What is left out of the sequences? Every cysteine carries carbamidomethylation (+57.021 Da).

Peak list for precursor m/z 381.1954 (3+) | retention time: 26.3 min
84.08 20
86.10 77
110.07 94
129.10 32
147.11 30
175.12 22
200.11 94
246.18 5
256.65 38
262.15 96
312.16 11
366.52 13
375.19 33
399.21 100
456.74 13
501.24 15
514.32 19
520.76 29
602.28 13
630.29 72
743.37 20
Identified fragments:
ion	m/z
y(1) +R	175.12
y(2) +S	262.15
y(3) +H	399.21
y(3)(2+)	200.11
y(4)(2+) +L	256.65
y(7)(2+) +RDE	456.74
y(8)(2+) +Q	520.76
b(4)	501.24
b(5) +E	630.29
b(6) +L	743.37
y(5)-H2O(2+)	312.16
a(5)	602.28
prec-H2O(3+)	375.19
immonium L/I	86.10
immonium H	110.07
First choice: TQRDELHSR
Estimated confidence: 99%
Formula: C45H76N18O17
Theoretical neutral mass: 1140.5636 Da
Intensity explained: 86%
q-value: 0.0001
Protein: L-2-hydroxyglutarate oxidase (lhgO, Q88IT9)
Taxon: Pseudomonas putida
Precursor neutral mass: 1140.564 Da
Residues the ladder does not order: R3-D4

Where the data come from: The sample was obtained from Pseudomonas putida KT2440. Sample conditions: strain: PaW85 (KT2440 isogenic); material: whole cells; genotype: truA deletion; medium: M9 glucose + casamino acids; time: mid-log phase. The protease used was trypsin. Acquired on LTQ Orbitrap XL.